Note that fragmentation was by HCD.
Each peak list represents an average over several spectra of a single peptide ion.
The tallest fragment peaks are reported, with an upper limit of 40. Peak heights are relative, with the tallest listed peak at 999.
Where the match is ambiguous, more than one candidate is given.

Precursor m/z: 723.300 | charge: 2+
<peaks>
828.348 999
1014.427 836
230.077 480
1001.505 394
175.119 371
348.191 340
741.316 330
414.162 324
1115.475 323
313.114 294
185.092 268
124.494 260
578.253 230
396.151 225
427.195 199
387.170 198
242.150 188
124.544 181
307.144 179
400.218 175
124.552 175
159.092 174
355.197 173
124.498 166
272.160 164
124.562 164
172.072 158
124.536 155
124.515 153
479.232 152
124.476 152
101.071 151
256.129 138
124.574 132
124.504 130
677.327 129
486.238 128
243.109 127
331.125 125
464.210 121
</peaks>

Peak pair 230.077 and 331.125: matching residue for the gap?
With a residue mass of 101.048, threonine (T) matches the gap of 101.048.

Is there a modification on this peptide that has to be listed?
No, nothing to report.

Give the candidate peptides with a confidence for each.
#1 DNTTWSYNSSDR, 99%

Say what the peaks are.
y7 (828.348), y8 (1014.427), b2 (230.077), y1 (175.119), y6 (741.316), b4-H2O (414.162), y9 (1115.475), b3-H2O (313.114), y5 (578.253), imm. W (159.092), b3 (331.125), y4 (464.210)